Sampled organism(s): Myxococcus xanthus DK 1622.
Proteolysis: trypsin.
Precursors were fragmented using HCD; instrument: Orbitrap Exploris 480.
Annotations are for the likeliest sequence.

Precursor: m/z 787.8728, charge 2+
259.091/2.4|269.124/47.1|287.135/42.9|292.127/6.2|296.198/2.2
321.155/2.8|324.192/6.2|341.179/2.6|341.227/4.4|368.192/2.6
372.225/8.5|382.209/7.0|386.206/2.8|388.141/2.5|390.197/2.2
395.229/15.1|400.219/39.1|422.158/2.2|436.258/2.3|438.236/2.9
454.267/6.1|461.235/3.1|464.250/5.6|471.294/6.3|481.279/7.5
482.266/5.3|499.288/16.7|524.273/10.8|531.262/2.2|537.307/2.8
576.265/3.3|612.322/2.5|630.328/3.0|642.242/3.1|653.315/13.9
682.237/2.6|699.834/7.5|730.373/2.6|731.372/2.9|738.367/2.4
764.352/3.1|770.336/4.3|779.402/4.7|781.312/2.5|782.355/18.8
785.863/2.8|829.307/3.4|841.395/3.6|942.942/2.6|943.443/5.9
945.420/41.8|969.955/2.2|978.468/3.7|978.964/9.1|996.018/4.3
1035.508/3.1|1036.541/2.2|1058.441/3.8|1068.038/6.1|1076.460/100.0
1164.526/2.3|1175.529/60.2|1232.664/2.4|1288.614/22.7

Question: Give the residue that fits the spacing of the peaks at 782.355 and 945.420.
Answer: Observed difference: 163.065. Matching residue: tyrosine (Y). Residue mass: 163.063.

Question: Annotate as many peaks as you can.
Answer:
| m/z | ion |
|---|---|
| 395.229 | y3 |
| 524.273 | y4 |
| 653.315 | y5 |
| 782.355 | y6 |
| 945.420 | y7 |
| 1076.460 | y8 |
| 1175.529 | y9 |
| 1288.614 | y10 |
| 287.135 | b3 |
| 400.219 | b4 |
| 499.288 | b5 |
| 630.328 | b6 |
| 764.352 | y6-H2O |
| 1058.441 | y8-H2O |
| 699.834 | y11-H2O²⁺ |
| 269.124 | b3-H2O |
| 382.209 | b4-H2O |
| 481.279 | b5-H2O |
| 482.266 | b5-NH3 |
| 612.322 | b6-H2O |
| 372.225 | a4 |
| 471.294 | a5 |
| 259.091 | int(EE) |
| 422.158 | int(YEE) |

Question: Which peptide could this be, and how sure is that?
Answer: GTQLVMYEEEFTK, 99%

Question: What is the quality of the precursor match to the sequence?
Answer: The deviation from the calculated m/z of 787.8740 is -1.5 ppm.

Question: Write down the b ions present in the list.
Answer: b3, b4, b5 and b6.

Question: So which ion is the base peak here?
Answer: The annotation at m/z 1076.460 is y8, which stands for the last 8 residues (MYEEEFTK), charge 1+.